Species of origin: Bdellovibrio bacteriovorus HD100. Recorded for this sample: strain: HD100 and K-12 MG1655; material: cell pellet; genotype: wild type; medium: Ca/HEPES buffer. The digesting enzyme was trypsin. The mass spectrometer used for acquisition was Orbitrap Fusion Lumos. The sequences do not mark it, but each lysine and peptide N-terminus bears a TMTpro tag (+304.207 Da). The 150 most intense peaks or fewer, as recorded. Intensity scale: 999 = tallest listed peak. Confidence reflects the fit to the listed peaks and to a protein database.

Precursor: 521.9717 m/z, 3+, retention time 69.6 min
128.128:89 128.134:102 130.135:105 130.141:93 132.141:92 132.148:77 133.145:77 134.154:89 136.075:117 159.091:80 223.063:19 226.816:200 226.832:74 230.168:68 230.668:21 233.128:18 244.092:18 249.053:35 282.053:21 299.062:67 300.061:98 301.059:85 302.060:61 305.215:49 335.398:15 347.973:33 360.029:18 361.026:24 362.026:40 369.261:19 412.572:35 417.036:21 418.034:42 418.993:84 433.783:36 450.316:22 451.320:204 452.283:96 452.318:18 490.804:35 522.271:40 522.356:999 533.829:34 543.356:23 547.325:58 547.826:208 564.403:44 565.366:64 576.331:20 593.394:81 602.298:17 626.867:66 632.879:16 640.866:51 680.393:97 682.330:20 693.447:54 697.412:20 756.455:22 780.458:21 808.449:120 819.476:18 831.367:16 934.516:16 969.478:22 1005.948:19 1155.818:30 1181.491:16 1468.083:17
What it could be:
  FLDQYAAK [99%]
Molecular formula: C61[13C]14H116N12[15N]4O19
Mass error: -1.3 ppm
Bonds covered: 6 of 7
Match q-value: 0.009
From protein: DNA alkylation repair protein (Bd1631, Q6MMJ7)
Residues: 214-221
Peaks accounted for: 451.320 = y1 +K, 593.394 = y3 +AA, 756.455 = y4 +Y, 452.283 = b1 +F, 565.366 = b2 +L, 680.393 = b3 +D, 808.449 = b4 +Q, 780.458 = a4, 136.075 = Y immonium, 305.215 = tag ion, 128.128 = tag reporter, 128.134 = tag reporter, 130.135 = tag reporter, 130.141 = tag reporter, 132.141 = tag reporter, 132.148 = tag reporter, 133.145 = tag reporter, 134.154 = tag reporter